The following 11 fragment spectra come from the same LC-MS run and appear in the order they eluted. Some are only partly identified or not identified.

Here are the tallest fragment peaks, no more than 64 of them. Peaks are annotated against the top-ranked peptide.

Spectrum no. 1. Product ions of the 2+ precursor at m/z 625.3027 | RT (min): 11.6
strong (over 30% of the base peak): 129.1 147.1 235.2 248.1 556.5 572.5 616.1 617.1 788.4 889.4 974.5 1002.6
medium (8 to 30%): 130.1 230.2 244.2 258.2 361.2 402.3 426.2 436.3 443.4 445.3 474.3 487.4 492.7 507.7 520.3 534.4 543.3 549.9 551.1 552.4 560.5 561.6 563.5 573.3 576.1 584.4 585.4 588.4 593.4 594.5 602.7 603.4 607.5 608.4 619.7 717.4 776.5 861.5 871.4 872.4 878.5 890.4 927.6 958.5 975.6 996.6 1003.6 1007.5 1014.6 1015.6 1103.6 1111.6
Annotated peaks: {"129.1": "a1 or y1-H2O", "147.1": "y1", "230.2": "y2-H2O", "244.2": "b2", "248.1": "y2", "361.2": "y3", "445.3": "y4-NH3 or b8++", "474.3": "b4", "588.4": "b5", "616.1": "prec-H2O++", "717.4": "b6", "776.5": "y7", "788.4": "b7", "861.5": "a8", "871.4": "b8-H2O", "889.4": "b8", "890.4": "b8 13C", "1002.6": "b9", "1003.6": "b9 13C", "1103.6": "b10"}
Top candidate: RSDDNEATLTK [0.95]
Precursor error: -3.0 ppm

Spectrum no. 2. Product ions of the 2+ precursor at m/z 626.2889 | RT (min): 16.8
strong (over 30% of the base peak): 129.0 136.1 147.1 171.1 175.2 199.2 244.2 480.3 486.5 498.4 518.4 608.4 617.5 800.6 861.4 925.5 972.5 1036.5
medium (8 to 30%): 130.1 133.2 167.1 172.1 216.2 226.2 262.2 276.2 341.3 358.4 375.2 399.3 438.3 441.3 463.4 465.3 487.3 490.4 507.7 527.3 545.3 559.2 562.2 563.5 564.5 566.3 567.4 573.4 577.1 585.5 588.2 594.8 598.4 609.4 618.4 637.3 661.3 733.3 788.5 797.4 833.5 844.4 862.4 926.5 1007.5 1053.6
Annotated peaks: {"129.0": "y1-H2O", "147.1": "y1", "171.1": "a2", "199.2": "b2", "262.2": "y2", "375.2": "y3", "399.3": "y6++", "438.3": "b5-NH3", "463.4": "y8++", "490.4": "y4", "527.3": "y9++", "598.4": "b6-NH3", "617.5": "prec-H2O++", "637.3": "y5", "797.4": "y6", "925.5": "y8", "926.5": "y8 13C", "972.5": "b9-H2O", "1053.6": "y9"}
Top candidate: VVQGAC(cam)M(ox)DLDK [0.99]
Precursor error: -0.2 ppm

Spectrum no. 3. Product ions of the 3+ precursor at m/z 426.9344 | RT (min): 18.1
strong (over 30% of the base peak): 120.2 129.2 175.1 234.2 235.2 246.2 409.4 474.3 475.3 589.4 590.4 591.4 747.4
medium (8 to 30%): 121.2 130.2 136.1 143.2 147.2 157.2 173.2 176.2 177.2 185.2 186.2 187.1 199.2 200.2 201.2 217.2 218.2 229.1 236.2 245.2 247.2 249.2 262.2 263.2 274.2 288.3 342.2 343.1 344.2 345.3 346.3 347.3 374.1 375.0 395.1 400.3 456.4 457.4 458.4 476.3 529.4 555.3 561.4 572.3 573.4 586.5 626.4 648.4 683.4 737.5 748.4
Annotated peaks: none made
Top candidate: no reliable match

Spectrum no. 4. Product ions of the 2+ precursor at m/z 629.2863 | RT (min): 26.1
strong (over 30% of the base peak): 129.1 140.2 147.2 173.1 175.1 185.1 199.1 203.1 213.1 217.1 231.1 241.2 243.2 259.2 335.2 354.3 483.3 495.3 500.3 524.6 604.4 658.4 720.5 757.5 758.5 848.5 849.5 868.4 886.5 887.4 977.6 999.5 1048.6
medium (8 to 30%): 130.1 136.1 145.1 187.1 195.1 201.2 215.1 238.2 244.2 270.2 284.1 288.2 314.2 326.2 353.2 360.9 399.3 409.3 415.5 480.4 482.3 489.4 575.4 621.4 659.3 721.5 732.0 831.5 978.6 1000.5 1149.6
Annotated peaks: {"129.1": "y1-H2O", "136.1": "imm. Y", "147.2": "y1", "231.1": "a2", "241.2": "b2-H2O", "259.2": "b2", "335.2": "y3", "354.3": "b3-H2O", "483.3": "b4-H2O", "495.3": "y4", "500.3": "y8++", "658.4": "y5", "659.3": "y5 13C", "757.5": "y6", "758.5": "y6 13C", "886.5": "y7", "887.4": "y7 13C", "999.5": "y8", "1000.5": "y8 13C"}
Top candidate: EEIEVYC(cam)TSK [0.99]
Precursor error: -1.1 ppm

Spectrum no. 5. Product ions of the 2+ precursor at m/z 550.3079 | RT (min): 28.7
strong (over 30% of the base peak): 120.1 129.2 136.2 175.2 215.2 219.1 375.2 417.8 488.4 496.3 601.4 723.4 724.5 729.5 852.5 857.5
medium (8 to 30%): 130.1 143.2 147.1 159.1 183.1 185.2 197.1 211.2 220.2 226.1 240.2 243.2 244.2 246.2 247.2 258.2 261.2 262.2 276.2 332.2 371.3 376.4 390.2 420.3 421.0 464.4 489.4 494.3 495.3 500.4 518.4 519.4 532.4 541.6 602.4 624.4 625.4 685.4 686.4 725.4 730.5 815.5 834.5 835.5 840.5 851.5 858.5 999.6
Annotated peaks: {"175.2": "y1", "215.2": "a2", "243.2": "b2", "246.2": "y2", "371.3": "b3", "375.2": "y3", "488.4": "y4", "541.6": "prec-H2O++", "601.4": "y5", "602.4": "y5 13C", "729.5": "y6", "730.5": "y6 13C", "840.5": "y7-NH3", "857.5": "y7", "858.5": "y7 13C"}
Top candidate: LEQQILEAR [0.98]
Precursor error: -1.9 ppm

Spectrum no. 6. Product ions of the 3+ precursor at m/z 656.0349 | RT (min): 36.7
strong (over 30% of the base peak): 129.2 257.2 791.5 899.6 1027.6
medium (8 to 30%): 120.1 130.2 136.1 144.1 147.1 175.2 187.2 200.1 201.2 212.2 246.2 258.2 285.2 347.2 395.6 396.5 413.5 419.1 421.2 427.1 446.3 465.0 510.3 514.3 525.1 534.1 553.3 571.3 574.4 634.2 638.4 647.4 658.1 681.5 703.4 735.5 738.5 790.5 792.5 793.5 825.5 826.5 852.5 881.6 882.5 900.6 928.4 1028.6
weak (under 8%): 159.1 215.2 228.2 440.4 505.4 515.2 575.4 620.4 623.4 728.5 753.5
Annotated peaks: {"175.2": "y1", "427.1": "y7++", "505.4": "b10-H2O++", "514.3": "b10++", "623.4": "b12++", "681.5": "b7-H2O", "703.4": "y6-H2O", "852.5": "y7", "899.6": "b9", "900.6": "b9 13C", "1027.6": "b10", "1028.6": "b10 13C"}
Top candidate: KDATVPSSLKSMPVPRPR [0.90]; KKEPVGSSDVLPPEILEK as its M+1 isotope [0.05]
Precursor error: -0.0 ppm

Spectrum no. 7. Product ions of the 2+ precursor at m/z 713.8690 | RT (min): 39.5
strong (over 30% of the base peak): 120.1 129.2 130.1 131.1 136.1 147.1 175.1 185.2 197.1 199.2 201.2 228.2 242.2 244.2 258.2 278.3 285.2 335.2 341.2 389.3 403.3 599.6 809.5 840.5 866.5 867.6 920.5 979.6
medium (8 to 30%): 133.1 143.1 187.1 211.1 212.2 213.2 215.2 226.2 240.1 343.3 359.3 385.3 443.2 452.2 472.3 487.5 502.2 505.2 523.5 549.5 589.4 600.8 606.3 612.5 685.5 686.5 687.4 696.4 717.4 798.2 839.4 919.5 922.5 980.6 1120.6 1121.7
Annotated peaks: {"129.2": "y1-H2O", "136.1": "imm. Y", "147.1": "y1", "211.1": "b2-NH3", "228.2": "b2", "285.2": "b3", "589.4": "y5", "809.5": "y7", "866.5": "y8", "867.6": "y8 13C", "979.6": "y9", "980.6": "y9 13C"}
Top candidate: LNGYLGGYSNLQK [0.99]
Precursor error: -1.2 ppm

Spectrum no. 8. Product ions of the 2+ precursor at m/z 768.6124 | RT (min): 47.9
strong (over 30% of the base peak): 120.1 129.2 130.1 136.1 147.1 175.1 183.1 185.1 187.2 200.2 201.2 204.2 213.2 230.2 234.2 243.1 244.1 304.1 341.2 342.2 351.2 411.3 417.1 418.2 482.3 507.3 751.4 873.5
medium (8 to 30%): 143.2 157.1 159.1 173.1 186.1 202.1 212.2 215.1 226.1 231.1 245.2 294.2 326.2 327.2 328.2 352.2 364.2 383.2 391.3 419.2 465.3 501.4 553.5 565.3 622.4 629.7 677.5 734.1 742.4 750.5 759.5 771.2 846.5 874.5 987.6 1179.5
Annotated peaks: none made
Top candidate: none found

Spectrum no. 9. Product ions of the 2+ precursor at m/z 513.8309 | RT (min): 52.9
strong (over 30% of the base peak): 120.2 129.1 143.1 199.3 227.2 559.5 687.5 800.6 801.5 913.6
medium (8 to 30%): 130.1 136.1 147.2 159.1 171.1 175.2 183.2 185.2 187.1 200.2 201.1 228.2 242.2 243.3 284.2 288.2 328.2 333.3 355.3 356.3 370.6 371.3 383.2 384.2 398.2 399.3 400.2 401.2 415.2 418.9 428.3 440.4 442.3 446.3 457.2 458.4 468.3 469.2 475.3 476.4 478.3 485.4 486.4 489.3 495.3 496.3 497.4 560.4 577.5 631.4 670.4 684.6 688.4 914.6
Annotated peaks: {"129.1": "y1-H2O", "147.2": "y1", "199.3": "a2", "227.2": "b2", "333.3": "y3", "446.3": "y4", "468.3": "b4", "559.5": "y5", "560.4": "y5 13C", "687.5": "y6", "688.4": "y6 13C", "800.6": "y7", "801.5": "y7 13C", "913.6": "y8", "914.6": "y8 13C"}
Top candidate: ILLQLIGEK [0.99]
Precursor error: -1.2 ppm

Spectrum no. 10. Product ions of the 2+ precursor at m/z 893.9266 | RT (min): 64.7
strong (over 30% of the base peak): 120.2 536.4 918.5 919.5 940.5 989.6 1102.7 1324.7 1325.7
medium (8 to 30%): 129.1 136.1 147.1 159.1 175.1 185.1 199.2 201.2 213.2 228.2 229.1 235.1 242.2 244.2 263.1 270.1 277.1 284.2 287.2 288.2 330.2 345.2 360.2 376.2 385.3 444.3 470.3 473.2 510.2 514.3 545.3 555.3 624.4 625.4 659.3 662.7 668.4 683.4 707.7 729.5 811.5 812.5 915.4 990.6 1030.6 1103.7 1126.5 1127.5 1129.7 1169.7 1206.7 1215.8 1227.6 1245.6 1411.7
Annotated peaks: {"136.1": "imm. Y", "159.1": "imm. W", "175.1": "y1", "235.1": "a2", "263.1": "b2", "376.2": "b3", "536.4": "y4", "683.4": "y5", "811.5": "y6", "812.5": "y6 13C", "940.5": "y7", "1126.5": "y8", "1127.5": "y8 13C", "1227.6": "y9", "1324.7": "y10", "1325.7": "y10 13C", "1411.7": "y11"}
Top candidate: FDISPTWEQFPTYR [0.99]
Precursor error: +1.3 ppm

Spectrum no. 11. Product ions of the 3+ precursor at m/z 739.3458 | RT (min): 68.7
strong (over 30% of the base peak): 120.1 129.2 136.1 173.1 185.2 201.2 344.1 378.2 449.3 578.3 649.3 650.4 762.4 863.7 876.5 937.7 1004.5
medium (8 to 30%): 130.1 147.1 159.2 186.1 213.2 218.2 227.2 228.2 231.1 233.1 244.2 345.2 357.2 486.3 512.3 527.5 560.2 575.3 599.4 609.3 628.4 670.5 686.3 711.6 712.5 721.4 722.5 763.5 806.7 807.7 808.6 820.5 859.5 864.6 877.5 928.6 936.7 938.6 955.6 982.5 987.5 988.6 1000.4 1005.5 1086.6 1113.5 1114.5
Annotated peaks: none made
Top candidate: unassigned

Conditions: The material is from Exaiptasia diaphana. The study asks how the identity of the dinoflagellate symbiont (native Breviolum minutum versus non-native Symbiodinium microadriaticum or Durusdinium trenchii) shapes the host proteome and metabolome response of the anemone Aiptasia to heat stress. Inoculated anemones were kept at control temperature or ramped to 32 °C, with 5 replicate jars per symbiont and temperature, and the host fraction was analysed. Sample details: material: host tissue fraction (symbionts removed). For digestion, trypsin was used. The mass spectrometer used was Orbitrap Fusion Lumos, with HCD as the fragmentation method. Fragments were measured at unit resolution, so match them within 0.5 m/z.